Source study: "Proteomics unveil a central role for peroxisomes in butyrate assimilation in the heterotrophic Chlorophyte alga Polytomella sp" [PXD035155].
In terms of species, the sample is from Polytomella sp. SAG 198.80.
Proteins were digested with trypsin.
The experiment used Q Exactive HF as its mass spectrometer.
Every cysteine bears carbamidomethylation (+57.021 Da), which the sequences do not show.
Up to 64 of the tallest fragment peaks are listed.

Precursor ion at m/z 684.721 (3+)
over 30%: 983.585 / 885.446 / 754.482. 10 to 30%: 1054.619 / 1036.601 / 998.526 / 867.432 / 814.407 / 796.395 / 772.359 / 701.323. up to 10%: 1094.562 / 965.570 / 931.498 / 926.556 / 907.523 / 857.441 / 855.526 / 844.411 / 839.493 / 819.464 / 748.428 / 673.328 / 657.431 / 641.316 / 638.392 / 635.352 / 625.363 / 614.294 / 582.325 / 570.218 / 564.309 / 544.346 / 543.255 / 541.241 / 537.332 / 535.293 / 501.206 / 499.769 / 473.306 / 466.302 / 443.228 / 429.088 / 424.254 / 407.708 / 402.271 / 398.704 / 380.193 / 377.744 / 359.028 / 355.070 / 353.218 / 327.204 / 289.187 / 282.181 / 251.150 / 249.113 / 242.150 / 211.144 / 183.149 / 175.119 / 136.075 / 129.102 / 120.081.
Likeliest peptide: none found